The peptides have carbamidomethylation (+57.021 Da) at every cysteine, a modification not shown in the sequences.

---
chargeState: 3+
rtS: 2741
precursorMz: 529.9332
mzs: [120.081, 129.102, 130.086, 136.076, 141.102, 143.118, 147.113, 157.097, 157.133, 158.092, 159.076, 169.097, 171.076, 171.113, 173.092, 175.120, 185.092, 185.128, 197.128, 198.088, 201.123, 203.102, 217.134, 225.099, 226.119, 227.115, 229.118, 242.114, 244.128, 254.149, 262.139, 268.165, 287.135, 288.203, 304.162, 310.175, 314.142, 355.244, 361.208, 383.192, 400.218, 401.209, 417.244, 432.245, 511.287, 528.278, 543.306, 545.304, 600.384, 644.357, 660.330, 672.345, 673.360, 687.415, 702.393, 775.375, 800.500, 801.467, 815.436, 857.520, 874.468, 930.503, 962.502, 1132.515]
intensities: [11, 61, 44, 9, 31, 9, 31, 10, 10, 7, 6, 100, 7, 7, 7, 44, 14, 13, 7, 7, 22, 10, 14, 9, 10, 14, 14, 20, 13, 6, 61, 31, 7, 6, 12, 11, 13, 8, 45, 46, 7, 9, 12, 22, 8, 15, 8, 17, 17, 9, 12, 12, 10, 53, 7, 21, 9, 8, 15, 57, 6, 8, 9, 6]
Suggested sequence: VEVKDEIDDQIER - secure
Elemental formula: C66H110N18O27
Calculated mass: 1586.7788 Da
Mass error: -0.6 ppm
Intensity explained: 16%
Backbone bonds with an ion: 7 of 12
Source protein: O-antigen chain length determinant (wzz, B4F1Q0)
Location: 203-215
Taxon: Proteus mirabilis
Observed mass: 1586.778 Da
Residues the ladder does not order: V1-E2, V3-K4, D5-D8
Assignments: y1 at 175.12; y2 at 304.16; y3 at 417.24; y4 at 545.30; y5 at 660.33; y9 at 1132.52; b2 at 229.12; y1-17 at 158.09; y2-17 at 287.14; y3-17 at 400.22; y4-17 at 528.28; b3-18 at 310.18; a2 at 201.12

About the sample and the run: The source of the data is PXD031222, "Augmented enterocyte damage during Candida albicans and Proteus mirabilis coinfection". Species listed for the study: Candida albicans and Proteus mirabilis HI4320. Sample details: strain: HI4320; medium: KBM cell culture medium; treatment: none (unconditioned medium); time: 5 h. Digestion of the proteins employed trypsin. Data acquired on Q Exactive HF.